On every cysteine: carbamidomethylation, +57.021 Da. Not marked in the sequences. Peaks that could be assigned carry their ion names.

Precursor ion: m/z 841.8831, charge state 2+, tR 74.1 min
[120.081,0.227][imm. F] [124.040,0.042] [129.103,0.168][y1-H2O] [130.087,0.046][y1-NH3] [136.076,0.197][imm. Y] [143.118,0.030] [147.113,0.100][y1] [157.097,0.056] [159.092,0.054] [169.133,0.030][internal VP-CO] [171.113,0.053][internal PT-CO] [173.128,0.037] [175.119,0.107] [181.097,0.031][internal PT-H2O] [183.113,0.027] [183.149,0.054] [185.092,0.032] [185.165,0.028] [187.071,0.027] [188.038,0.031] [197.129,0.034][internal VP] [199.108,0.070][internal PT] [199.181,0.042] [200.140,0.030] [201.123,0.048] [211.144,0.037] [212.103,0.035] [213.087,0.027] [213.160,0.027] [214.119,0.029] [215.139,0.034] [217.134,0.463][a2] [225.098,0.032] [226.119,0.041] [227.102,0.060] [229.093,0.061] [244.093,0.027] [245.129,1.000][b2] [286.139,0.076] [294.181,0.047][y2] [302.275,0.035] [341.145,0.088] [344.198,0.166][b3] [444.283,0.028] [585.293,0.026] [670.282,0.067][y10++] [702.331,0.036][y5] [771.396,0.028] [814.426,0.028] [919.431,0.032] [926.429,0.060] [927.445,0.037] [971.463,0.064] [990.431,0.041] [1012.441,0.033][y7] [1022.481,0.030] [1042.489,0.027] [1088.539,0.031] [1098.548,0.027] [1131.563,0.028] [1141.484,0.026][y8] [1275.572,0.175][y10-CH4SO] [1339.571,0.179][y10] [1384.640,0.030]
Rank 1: PFVPTEYM(+15.99)NYMFK, secure
Mods: oxidation on M8
Molecular formula: C80H111N15O21S2
Precursor mass error: -0.2 ppm
Bonds covered: 7 of 12
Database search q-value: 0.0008
Peptide ends: one end was not made by the enzyme

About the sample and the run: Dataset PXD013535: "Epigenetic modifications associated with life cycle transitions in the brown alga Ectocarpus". Species sampled: Ectocarpus siliculosus. Sample details: strain: Ec32; material: histones from isolated nuclei; extract: acid-extracted histones, SDS-PAGE gel band, protease digest. Digest: trypsin. Instrument used: Q Exactive HF-X. Fragmentation used: HCD.